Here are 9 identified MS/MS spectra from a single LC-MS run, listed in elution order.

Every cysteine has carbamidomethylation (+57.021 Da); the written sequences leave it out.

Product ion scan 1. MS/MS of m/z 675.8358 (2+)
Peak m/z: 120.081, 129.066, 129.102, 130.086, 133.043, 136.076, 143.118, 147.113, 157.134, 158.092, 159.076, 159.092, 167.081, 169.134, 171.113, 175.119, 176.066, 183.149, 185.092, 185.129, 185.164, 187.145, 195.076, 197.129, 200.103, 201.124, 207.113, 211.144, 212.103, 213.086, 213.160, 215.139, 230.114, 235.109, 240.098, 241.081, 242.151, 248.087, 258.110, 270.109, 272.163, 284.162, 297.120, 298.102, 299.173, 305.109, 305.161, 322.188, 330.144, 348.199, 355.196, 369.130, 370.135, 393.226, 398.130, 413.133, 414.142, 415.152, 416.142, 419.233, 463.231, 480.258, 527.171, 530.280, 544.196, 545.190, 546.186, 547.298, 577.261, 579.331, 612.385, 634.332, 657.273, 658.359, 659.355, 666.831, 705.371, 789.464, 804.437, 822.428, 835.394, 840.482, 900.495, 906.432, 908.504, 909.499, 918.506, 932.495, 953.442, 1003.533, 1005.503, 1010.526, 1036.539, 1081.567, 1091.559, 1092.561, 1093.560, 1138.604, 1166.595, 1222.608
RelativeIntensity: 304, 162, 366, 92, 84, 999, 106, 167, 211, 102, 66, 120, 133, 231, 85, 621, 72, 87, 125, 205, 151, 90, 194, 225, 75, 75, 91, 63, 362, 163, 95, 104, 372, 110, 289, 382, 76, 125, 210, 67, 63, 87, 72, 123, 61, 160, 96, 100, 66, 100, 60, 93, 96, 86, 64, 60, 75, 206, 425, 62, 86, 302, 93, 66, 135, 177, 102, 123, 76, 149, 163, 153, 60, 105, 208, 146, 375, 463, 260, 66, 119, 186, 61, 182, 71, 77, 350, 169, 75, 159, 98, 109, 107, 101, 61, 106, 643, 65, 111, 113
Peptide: QEGDELPVSAFR with an M+3 precursor
Posterior probability: 99%
Close rivals: none found
Chemical formula: C58H90N16O21
Matched peaks:
ion	m/z
immonium F	120.081
y1-NH3	158.092
y1	175.119
a2	230.114
b2-H2O	240.098
b2-NH3	241.081
b2	258.110
int(PVS)	284.162
b3-H2O	297.120
b3-NH3	298.102
y2-NH3	305.161
y2	322.188
int(PVSA)	355.196
y3	393.226
b4-NH3	413.133
y4-NH3	463.231
y4	480.258
y5	579.331
y6-NH3	659.355
y7	789.464
y8-H2O	900.495
y8	918.506

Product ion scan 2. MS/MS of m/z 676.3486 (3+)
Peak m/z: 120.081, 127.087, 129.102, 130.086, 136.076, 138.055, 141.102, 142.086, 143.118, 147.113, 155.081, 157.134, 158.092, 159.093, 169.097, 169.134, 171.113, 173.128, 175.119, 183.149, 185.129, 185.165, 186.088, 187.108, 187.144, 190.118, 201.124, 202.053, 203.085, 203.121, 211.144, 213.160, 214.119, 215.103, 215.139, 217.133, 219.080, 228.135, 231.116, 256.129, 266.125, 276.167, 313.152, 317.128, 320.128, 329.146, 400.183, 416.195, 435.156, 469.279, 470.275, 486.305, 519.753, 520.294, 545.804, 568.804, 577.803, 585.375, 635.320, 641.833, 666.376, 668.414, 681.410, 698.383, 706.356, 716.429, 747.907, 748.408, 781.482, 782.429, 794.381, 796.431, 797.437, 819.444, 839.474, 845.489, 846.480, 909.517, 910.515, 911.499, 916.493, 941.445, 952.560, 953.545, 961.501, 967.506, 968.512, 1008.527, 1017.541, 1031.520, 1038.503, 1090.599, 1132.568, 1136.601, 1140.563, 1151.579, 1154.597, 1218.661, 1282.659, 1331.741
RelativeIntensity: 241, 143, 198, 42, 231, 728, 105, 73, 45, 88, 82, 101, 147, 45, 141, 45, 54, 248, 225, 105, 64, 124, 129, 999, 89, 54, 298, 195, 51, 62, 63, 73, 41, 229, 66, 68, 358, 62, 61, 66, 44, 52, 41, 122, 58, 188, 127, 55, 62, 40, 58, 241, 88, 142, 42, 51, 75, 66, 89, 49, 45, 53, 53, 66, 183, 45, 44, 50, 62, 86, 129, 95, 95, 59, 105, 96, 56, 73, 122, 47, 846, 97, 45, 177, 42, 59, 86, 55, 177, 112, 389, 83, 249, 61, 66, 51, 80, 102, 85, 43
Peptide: DVNAMVIGAHGDLM(+15.99)VPLTR with an M+2 precursor
Posterior probability: 99%
Close rivals: none found
Chemical formula: C86H145N25O27S2
Matched peaks:
ion	m/z
y1-NH3	158.092
y1	175.119
a2	187.108
b2	215.103
int(GAH)	266.125
y2	276.167
int(NAM)	317.128
b3	329.146
b4	400.183
int(VNAM)	416.195
y4-NH3	469.279
y4	486.305
y10-CH4SO^2	545.804
y10^2	577.803
y5	585.375
y12^2	641.833
y6-CH4SO	668.414
y14^2	747.907
y14^2 isotope	748.408
y7	845.489
y9-CH4SO	953.545
y9	1017.541
y10-CH4SO	1090.599
y10	1154.597
y12-CH4SO	1218.661
y12	1282.659
y13-CH4SO	1331.741

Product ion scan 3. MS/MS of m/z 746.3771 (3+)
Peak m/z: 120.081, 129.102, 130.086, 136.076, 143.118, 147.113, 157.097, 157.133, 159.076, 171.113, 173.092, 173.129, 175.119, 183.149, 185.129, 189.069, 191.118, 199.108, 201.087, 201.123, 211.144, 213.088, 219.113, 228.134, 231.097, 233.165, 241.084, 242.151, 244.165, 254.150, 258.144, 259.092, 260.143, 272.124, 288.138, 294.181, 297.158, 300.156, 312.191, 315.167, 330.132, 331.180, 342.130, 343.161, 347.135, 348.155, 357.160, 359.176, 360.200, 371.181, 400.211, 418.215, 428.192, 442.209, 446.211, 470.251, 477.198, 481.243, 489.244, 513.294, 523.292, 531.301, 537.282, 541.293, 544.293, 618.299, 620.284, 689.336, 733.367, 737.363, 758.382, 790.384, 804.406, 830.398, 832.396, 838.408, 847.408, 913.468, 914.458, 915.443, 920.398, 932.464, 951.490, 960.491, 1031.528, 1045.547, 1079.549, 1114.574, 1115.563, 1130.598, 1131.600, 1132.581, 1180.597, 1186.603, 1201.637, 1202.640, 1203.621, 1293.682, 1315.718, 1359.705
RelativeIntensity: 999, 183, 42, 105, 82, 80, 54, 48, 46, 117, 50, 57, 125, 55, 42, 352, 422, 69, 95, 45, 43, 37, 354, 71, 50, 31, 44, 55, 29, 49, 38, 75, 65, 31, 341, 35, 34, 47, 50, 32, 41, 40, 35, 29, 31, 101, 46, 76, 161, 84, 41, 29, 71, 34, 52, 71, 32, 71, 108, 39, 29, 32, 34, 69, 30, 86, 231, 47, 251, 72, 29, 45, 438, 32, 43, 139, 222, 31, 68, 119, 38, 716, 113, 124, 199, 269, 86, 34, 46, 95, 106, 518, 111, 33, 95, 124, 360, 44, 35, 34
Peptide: FAEETGVDALAVAIGTAHGNYK with an M+3 precursor
Posterior probability: 99%
Close rivals: none found
Chemical formula: C99H152N26O33
Matched peaks:
ion	m/z
immonium F	120.081
y1-H2O	129.102
y1-NH3	130.086
immonium Y	136.076
y1	147.113
a2	191.118
b2	219.113
int(AVA)	242.151
int(TGV)	258.144
int(GVD)	272.124
int(DAL)	300.156
int(AEE)	330.132
int(GVDA)	343.161
b3	348.155
b4	477.198
y4	481.243
y5	618.299
y6	689.336
y7	790.384
y8	847.408
b9	920.398
y9	960.491
y10	1031.528
y11	1130.598
y11 isotope	1131.600
y12	1201.637
y12 isotope	1202.640

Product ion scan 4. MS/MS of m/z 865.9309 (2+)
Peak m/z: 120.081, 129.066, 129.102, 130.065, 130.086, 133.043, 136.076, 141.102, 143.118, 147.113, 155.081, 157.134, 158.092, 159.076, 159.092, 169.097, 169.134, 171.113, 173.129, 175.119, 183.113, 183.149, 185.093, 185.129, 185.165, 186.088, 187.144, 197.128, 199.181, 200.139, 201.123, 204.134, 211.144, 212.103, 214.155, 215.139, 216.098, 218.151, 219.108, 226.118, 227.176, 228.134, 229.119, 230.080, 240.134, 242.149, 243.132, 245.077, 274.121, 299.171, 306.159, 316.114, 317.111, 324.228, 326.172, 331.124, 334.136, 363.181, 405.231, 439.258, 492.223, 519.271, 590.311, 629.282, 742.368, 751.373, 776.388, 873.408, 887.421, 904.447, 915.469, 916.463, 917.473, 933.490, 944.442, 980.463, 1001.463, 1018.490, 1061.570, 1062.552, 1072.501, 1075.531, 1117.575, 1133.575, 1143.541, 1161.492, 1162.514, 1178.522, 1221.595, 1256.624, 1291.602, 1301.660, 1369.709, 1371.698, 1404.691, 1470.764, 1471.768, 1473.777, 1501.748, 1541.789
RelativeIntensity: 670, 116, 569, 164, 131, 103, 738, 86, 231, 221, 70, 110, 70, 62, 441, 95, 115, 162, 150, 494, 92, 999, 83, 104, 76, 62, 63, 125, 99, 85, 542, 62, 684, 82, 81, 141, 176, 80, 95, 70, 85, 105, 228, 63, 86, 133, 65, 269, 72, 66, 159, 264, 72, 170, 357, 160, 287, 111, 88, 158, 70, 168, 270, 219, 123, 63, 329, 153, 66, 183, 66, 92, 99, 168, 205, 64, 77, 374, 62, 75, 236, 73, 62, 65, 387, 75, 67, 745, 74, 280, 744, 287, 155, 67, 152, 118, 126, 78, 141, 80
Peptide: DLPILCNQWANVMR with an M+1 precursor
Posterior probability: 99%
Close rivals: none found
Chemical formula: C75H120N22O21S2
Matched peaks:
ion	m/z
immonium C(cam)	133.043
y1-NH3	158.092
immonium W	159.092
y1	175.119
a2	201.123
b2	229.119
y2	306.159
int(LPI)	324.228
b3	326.172
y3	405.231
b4	439.258
y4	519.271
y5	590.311
y12^2	751.373
y6	776.388
y7-NH3	887.421
y7	904.447
y8-NH3	1001.463
y8	1018.490
y9-NH3	1161.492
y9	1178.522
y10	1291.602
y11	1404.691
y12	1501.748

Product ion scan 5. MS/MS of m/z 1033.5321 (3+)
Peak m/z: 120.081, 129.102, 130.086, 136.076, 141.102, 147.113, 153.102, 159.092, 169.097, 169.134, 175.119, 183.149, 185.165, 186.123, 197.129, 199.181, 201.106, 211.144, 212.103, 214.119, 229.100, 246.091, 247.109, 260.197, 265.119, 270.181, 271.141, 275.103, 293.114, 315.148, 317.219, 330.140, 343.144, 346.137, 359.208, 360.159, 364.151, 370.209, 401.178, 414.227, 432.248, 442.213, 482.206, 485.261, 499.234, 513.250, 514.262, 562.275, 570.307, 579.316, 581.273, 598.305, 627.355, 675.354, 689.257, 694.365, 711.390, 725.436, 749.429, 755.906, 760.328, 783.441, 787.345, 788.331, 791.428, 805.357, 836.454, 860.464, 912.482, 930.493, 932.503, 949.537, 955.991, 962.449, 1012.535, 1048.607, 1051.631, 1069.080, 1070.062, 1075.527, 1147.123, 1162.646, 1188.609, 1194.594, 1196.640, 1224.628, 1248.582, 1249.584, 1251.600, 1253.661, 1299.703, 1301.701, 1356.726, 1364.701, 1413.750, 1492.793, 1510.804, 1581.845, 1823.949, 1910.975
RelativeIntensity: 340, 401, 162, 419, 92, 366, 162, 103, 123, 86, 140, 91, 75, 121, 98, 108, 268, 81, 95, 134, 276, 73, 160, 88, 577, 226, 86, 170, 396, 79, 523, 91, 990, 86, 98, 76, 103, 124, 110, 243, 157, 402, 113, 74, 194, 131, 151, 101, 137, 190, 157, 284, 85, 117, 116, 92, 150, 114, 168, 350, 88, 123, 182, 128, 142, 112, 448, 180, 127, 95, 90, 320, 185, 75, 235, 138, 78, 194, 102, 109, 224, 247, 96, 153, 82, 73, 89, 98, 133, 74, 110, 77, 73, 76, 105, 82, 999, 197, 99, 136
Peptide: EFAPM(+15.99)NVGVILSGGQAPGGHNVISGLFDGIK with an M+1 precursor
Posterior probability: 99%
Close rivals: none found
Chemical formula: C138H217N37O42S
Matched peaks:
ion	m/z
immonium F	120.081
y1-H2O	129.102
y1-NH3	130.086
int(AP-CO)	141.102
y1	147.113
int(AP)	169.097
int(NV-CO)	186.123
int(PGG)	212.103
int(NV)	214.119
y2	260.197
int(GVI)	270.181
int(NVG)	271.141
y3	317.219
int(SGGQ)	330.140
int(NVGV)	370.209
y4	432.248
int(PGGHNV)	562.275
y5	579.316
b6-NH3	689.257
y7	749.429
y15^2	755.906
b7-H2O	787.345
b7-NH3	788.331
y16^2	791.428
b7	805.357
y8	836.454
y19^2	912.482
y9-NH3	932.503
y9	949.537
y20^2	955.991
y21^2	1012.535
y10	1048.607
y22^2	1069.080
y24^2	1147.123
y11	1162.646
b25-H2O^2	1194.594
y12	1299.703
y13	1356.726
y14	1413.750
y15-H2O	1492.793
y15	1510.804
y16	1581.845
y19	1823.949
y20	1910.975

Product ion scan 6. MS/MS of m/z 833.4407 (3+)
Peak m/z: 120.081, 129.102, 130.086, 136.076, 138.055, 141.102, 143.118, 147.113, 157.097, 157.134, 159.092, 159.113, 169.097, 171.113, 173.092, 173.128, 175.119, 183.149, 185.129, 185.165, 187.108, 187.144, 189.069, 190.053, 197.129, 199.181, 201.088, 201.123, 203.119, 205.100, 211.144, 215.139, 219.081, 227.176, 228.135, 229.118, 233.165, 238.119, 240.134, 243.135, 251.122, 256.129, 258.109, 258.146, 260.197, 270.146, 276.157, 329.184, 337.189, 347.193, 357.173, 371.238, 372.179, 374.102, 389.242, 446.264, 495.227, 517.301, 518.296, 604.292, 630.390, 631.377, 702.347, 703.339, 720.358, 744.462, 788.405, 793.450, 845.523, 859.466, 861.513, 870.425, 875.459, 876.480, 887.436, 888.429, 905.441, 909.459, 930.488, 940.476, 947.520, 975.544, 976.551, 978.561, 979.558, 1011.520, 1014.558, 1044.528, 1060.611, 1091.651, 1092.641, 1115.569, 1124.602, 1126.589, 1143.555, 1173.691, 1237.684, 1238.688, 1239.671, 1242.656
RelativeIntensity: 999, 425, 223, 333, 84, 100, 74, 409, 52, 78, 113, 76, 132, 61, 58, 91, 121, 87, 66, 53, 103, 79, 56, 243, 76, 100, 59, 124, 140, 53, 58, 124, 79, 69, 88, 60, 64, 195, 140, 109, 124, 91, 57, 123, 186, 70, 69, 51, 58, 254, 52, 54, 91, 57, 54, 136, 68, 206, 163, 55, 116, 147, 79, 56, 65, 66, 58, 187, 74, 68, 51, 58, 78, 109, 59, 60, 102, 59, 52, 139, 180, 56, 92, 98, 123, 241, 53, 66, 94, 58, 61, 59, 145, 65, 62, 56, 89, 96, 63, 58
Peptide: VSTSMTINAPASVLLAM(+15.99)YIAVAEK with an M+2 precursor
Posterior probability: 99%
Close rivals: none found
Chemical formula: C110H186N26O35S2
Matched peaks:
ion	m/z
y1-H2O	129.102
y1-NH3	130.086
immonium Y	136.076
y1	147.113
a2	159.113
b2-H2O	169.097
b2	187.108
int(PAS-H2O)	238.119
int(APA)	240.134
int(PAS)	256.129
y2-H2O	258.146
b3-H2O	270.146
y2	276.157
y3-H2O	329.184
y3	347.193
b4-H2O	357.173
y4	446.264
int(LAM(+15.99)Y)	495.227
y5	517.301
y6	630.390
b7-H2O	702.347
b7	720.358
y7	793.450
y8-CH4SO	876.480
b9-H2O	887.436
b9-NH3	888.429
b9	905.441
y8	940.476
y9-CH4SO	947.520
y9	1011.520
y10-CH4SO	1060.611
y10	1124.602
b12-NH3	1143.555
y11-CH4SO	1173.691
y11	1237.684
y11 isotope	1238.688

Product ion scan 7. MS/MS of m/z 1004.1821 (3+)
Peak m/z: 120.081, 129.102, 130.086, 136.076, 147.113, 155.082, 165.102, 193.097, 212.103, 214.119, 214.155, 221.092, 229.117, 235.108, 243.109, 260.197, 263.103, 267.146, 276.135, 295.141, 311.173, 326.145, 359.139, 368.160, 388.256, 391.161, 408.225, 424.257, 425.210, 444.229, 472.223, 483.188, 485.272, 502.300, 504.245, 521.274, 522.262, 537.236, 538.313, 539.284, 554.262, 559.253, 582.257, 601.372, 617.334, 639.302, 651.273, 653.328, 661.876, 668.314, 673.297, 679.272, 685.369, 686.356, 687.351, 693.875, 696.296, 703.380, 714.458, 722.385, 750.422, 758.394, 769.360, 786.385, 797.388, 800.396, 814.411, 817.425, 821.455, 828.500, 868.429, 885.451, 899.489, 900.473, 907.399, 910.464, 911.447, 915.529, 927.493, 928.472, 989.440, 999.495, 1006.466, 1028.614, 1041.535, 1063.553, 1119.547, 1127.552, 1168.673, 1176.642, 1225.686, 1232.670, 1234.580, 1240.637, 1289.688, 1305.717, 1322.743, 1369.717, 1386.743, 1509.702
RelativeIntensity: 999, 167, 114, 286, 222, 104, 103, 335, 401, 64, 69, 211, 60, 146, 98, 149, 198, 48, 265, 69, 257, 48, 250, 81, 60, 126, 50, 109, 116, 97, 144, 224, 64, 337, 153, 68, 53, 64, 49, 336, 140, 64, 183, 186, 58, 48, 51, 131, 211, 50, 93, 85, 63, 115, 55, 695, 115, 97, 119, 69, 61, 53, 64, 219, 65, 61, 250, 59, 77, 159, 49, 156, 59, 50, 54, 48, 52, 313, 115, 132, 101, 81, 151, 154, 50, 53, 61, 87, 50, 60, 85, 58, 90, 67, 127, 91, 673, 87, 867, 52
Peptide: GYFDVNPNVLDFQIPGGM(+15.99)LSNLVNQLK with an M+2 precursor
Posterior probability: 99%
Close rivals: none found
Chemical formula: C136H210N34O41S
Matched peaks:
ion	m/z
immonium F	120.081
y1-H2O	129.102
y1-NH3	130.086
immonium Y	136.076
y1	147.113
int(PG)	155.082
a2	193.097
int(NP)	212.103
int(VN)	214.119
b2	221.092
int(LD)	229.117
int(FD-CO)	235.108
int(NQ)	243.109
y2	260.197
int(FD)	263.103
int(FQ)	276.135
int(VNP)	311.173
int(NPN)	326.145
int(PGGM(+15.99))	359.139
b3	368.160
y3	388.256
int(DFQ)	391.161
int(PNVL)	424.257
int(PGGM(+15.99)L)	472.223
b4	483.188
y4-NH3	485.272
y4	502.300
int(LDFQ)	504.245
int(PNVLD)	539.284
a5	554.262
int(PGGM(+15.99)LS)	559.253
b5	582.257
y5	601.372
y13-CH4SO^2	661.876
b6-NH3	679.272
y13-NH3^2	685.369
int(PNVLDF)	686.356
y13^2	693.875
b6	696.296
y6	714.458
y14^2	750.422
y7	828.500
b8	907.399
y8	915.529
b9-NH3	989.440
b9	1006.466
y9	1028.614
b10	1119.547
y11-CH4SO	1168.673
y12-CH4SO	1225.686
y11	1232.670
b11	1234.580
y12	1289.688
y13-CH4SO	1322.743
y13-NH3	1369.717
y13	1386.743
b13	1509.702

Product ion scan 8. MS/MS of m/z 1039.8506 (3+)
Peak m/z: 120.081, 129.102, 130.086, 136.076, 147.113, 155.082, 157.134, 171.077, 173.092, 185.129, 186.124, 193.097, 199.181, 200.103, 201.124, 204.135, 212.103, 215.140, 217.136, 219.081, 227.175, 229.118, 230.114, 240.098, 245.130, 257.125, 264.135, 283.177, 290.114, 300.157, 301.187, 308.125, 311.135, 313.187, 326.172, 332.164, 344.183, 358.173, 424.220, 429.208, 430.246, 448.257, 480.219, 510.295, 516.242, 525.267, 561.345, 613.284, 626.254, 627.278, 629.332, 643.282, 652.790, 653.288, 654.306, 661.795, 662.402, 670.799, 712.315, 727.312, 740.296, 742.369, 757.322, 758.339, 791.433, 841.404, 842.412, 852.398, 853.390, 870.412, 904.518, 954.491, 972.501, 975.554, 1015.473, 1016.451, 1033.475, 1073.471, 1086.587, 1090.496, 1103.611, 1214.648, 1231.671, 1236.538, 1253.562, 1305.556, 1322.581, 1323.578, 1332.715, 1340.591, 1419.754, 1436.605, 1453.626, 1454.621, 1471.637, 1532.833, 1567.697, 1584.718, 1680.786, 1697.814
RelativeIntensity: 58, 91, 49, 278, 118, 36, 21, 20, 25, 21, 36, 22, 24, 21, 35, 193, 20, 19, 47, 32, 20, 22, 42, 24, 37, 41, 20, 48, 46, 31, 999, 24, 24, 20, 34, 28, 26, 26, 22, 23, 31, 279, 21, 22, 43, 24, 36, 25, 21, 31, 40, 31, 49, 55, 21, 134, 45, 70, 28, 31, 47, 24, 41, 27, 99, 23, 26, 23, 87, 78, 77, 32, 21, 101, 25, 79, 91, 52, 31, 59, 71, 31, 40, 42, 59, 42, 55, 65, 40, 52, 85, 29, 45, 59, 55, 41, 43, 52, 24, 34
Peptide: QYDVHNLYGYSMILSTQQAIETLFPGK with an M+1 precursor
Posterior probability: 99%
Close rivals: none found
Chemical formula: C142H214N34O43S
Matched peaks:
ion	m/z
immonium F	120.081
y1-H2O	129.102
y1-NH3	130.086
immonium Y	136.076
y1	147.113
int(PG)	155.082
int(AI-CO)	157.134
int(AI)	185.129
y2-H2O	186.124
int(IL-CO)	199.181
int(QA)	200.103
int(LS)	201.124
y2	204.135
int(TQ-H2O)	212.103
int(TL)	215.140
int(MI-CO)	217.136
int(SM)	219.081
int(IL)	227.175
int(TQ)	230.114
int(MI)	245.130
int(QQ)	257.125
a2	264.135
y3-H2O	283.177
int(GYS-H2O)	290.114
y3	301.187
int(GYS)	308.125
int(QAI)	313.187
int(IET-H2O)	326.172
int(SMI)	332.164
int(IET)	344.183
int(TQQ)	358.173
int(TQQA)	429.208
y4-H2O	430.246
y4	448.257
y5	561.345
b5-NH3	626.254
b10^2	627.278
b5	643.282
b11-H2O^2	661.795
b11^2	670.799
b12-H2O^2	727.312
b6-NH3	740.296
b6	757.322
y7	791.433
a7	842.412
b7-H2O	852.398
b7-NH3	853.390
b7	870.412
y8	904.518
y9	975.554
b8-H2O	1015.473
b8-NH3	1016.451
b8	1033.475
b9-NH3	1073.471
y10-NH3	1086.587
b9	1090.496
y10	1103.611
y11-NH3	1214.648
y11	1231.671
b10-NH3	1236.538
b10	1253.562
b11-H2O	1322.581
b11-NH3	1323.578
y12	1332.715
b11	1340.591
y13	1419.754
b12-H2O	1453.626
b12-H2O isotope	1454.621
b12	1471.637
y14	1532.833
b13-NH3	1567.697
b13	1584.718
b14-NH3	1680.786
b14	1697.814

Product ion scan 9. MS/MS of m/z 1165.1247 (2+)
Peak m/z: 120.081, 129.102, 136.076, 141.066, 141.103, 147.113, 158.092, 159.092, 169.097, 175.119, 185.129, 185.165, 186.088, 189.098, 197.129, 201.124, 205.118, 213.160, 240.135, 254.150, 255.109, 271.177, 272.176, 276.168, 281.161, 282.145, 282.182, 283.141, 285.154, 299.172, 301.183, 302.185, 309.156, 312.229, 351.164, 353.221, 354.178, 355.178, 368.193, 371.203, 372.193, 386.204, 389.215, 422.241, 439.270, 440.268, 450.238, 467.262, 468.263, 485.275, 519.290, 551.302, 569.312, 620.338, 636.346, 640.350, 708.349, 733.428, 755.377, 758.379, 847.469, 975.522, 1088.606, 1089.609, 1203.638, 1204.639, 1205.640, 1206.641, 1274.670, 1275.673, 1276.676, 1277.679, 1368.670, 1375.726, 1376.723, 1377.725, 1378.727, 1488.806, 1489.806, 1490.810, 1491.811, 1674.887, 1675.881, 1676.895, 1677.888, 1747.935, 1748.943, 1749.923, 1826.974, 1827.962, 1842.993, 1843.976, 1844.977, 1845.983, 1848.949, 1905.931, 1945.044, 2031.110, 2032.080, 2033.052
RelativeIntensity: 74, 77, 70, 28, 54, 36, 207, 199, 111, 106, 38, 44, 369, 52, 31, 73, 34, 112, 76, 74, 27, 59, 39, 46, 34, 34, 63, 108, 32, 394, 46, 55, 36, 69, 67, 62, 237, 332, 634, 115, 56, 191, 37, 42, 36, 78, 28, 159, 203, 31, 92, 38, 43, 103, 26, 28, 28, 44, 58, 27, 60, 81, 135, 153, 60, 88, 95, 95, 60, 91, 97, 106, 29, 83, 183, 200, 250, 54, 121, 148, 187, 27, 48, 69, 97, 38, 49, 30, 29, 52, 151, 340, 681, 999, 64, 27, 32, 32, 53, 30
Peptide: NALSVPAWLTADIQNLTGSVTR with an M+2 precursor
Posterior probability: 99%
Close rivals: none found
Chemical formula: C102H167N29O33
Matched peaks:
ion	m/z
a2	158.092
immonium W	159.092
y1	175.119
b2	186.088
a3	271.177
y2	276.168
b3-H2O	281.161
b3-NH3	282.145
b3	299.172
int(PAW)	355.178
b4-H2O	368.193
b4	386.204
b5-H2O	467.262
int(PAWL)	468.263
b5	485.275
y5	519.290
int(PAWLT)	569.312
y6	620.338
b7-NH3	636.346
int(PAWLTA)	640.350
y7	733.428
y8	847.469
y9	975.522
y10	1088.606
y10 isotope	1089.609
y11	1203.638
y11 isotope	1204.639
y11 2nd isotope	1205.640
y11 3rd isotope	1206.641
y12	1274.670
y12 isotope	1275.673
y12 2nd isotope	1276.676
y12 3rd isotope	1277.679
y13	1375.726
y13 isotope	1376.723
y13 2nd isotope	1377.725
y13 3rd isotope	1378.727
y14	1488.806
y14 isotope	1489.806
y14 2nd isotope	1490.810
y14 3rd isotope	1491.811
y15	1674.887
y15 isotope	1675.881
y15 2nd isotope	1676.895
y15 3rd isotope	1677.888
y17	1842.993
b18-NH3	1848.949

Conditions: Proteolytic enzyme: trypsin. MS/MS on Q Exactive HF, fragmentation by HCD.